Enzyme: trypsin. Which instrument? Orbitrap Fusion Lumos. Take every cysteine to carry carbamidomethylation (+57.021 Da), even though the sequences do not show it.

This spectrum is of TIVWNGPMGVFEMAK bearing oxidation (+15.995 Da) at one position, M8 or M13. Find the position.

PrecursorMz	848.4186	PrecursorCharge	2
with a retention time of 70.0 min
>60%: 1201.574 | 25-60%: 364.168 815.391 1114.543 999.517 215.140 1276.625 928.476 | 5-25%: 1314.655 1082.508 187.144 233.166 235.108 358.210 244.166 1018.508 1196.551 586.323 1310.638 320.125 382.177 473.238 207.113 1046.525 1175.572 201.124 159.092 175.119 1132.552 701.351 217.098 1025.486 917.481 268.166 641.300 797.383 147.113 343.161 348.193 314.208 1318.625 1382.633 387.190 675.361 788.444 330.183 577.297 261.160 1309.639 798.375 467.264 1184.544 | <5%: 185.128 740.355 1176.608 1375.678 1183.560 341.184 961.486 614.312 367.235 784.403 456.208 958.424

The residue carrying it is M13: TIVWNGPMGVFEM(ox)AK. Putting the modification on M13 matches y5+ at 641.300 and y7+ at 797.383; putting it on M8 does not.

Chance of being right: 0.99
Peak assignments: 147.113 y1+, 159.092 imm(W), 187.144 a2+, 201.124 y2-NH3+, 215.140 b2+, 314.208 b3+, 456.208 y8-NH3++, 577.297 y5-CH4SO+, 641.300 y5+, 797.383 y7+, 961.486 y9-CH4SO+, 1018.508 y10-CH4SO+, 1025.486 y9+, 1082.508 y10+, 1132.552 y11-CH4SO+, 1196.551 y11+, 1318.625 y12-CH4SO+, 1382.633 y12+